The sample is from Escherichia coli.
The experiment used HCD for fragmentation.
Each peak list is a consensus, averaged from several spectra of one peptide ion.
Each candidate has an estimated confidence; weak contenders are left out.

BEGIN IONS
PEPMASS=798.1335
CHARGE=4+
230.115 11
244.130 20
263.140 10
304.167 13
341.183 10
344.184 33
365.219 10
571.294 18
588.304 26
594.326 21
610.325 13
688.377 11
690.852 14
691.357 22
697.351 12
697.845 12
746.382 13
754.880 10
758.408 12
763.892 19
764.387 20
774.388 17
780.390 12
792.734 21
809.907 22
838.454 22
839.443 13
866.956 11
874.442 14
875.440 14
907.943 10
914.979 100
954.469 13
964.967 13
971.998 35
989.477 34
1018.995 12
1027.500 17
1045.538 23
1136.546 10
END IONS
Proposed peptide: ELEGHNVLTHLGPEPLSDDFN[+0.9840]GEYLHQK
ID confidence: low
Alternatives: none in contention
What each peak is: {"344.18": "a3", "688.38": "y5", "690.85": "b13-NH3(2+)", "691.36": "b13-NH3(2+) isotope", "754.88": "b14-H2O(2+)", "763.89": "b14(2+)", "764.39": "b14(2+) isotope", "874.44": "y7", "875.44": "y23(3+)", "989.48": "y8", "1019.00": "b19-NH3(2+)", "1027.50": "b19(2+)", "1136.55": "y9"}